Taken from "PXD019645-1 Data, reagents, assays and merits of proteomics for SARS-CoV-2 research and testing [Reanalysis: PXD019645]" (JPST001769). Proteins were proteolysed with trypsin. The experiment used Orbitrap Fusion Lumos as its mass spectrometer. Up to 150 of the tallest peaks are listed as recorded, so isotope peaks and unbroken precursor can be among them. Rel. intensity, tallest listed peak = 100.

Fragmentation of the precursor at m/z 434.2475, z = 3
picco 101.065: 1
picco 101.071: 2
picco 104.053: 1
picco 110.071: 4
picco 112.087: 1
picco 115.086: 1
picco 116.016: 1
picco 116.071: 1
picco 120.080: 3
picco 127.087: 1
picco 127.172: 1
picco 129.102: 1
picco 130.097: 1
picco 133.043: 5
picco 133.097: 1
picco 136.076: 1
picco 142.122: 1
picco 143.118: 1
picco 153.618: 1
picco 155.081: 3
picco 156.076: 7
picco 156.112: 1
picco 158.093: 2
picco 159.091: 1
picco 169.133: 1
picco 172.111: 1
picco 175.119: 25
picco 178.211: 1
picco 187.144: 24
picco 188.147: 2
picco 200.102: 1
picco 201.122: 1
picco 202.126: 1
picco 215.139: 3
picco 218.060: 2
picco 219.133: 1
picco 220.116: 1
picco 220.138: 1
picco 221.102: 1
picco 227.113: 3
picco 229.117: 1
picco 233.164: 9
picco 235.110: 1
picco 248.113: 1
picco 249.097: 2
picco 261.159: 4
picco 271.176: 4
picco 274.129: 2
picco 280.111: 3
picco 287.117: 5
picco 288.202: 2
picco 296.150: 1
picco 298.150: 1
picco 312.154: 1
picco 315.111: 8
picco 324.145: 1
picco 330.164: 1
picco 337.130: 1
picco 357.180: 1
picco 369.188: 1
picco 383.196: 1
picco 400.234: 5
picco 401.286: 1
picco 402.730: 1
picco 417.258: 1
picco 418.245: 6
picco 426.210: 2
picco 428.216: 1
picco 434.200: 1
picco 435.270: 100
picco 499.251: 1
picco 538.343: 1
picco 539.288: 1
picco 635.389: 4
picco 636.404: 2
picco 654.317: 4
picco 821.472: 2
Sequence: TLQHWPHIIR (low); TLQHWPHILR (low)
I/L variants: identical fragment masses.
Fragment matches, assuming the first: Imm-Q 101.071, Imm-H 110.071, Imm-R-17 112.087, y1-17 158.093, Imm-W 159.091, y1 175.119, a2 187.144, a2 iso1 188.147, b2 215.139, y4-17^2 261.159, y2-17 271.176, y2 288.202, int HW-28 296.150, int HW 324.145, y3 401.286, y6-17^2 402.730, y4 538.343, y5 635.389, y6 821.472